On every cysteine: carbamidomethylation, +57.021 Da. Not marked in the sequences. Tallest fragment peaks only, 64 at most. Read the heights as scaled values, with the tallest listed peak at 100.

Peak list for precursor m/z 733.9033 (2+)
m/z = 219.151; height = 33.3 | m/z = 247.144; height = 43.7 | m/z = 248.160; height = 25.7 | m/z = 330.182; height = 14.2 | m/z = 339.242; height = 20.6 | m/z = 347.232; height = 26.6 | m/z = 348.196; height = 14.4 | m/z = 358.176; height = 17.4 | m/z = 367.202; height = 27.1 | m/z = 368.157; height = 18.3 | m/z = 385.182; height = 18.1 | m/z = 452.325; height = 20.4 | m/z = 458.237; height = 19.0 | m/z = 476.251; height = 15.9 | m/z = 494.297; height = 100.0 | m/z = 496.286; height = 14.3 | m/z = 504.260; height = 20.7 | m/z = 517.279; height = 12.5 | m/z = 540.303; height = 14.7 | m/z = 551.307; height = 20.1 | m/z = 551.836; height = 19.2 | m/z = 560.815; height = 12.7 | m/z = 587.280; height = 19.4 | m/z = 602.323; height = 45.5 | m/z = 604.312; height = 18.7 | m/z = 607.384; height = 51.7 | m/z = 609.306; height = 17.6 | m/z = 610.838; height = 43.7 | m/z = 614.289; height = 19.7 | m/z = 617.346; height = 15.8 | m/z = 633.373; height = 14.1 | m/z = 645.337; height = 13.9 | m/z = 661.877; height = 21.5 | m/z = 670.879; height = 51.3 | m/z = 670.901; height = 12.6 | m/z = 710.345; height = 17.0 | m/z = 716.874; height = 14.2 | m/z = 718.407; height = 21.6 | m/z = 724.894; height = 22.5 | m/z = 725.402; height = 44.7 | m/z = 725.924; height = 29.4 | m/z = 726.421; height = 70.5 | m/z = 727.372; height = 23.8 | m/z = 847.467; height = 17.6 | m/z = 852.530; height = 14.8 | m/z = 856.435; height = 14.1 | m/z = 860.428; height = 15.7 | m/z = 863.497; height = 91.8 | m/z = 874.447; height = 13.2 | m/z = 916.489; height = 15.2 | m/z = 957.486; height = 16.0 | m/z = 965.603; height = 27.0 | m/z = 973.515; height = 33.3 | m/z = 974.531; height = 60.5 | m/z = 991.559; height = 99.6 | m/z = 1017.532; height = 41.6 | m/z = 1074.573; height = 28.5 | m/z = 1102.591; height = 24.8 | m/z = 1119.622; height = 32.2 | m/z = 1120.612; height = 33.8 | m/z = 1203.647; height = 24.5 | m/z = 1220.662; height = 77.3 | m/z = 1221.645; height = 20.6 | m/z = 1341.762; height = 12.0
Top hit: FVTQQQQLFVTK (almost certain, 99%)
PTMs: none | Intensity explained: 60% | Bonds covered: 8 of 11 | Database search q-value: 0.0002 | Protein match: Prefoldin subunit 6 (EDS130_LOCUS5763, A0A815XY98) | Position in protein: 26-37 | Neutral mass: 1465.792 Da
Peak labels: 219.151 is a2; 247.144 is b2; 248.160 is y2; 330.182 is b3-H2O; 347.232 is y3; 348.196 is b3; 358.176 is TQQ internal; 385.182 is QQQ internal; 458.237 is b4-H2O; 476.251 is b4; 494.297 is y4; 496.286 is y8++; 517.279 is QQLF internal; 551.307 is y9-H2O++; 587.280 is b5-NH3; 602.323 is y10-NH3++; 604.312 is b5; 607.384 is y5; 610.838 is y10++; 718.407 is y6-NH3; 724.894 is precursor-H2O++; 725.402 is precursor-NH3++; 860.428 is b7; 863.497 is y7; 973.515 is b8; 974.531 is y8-NH3; 991.559 is y8; 1102.591 is y9-NH3; 1119.622 is y9; 1203.647 is y10-NH3; 1220.662 is y10

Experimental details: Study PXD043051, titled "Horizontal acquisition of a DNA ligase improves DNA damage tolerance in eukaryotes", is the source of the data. organism=Adineta vaga. Conditions of this sample: material: whole animal soluble protein extract. The protein sample was treated with trypsin for digestion. Data were collected on timsTOF Pro.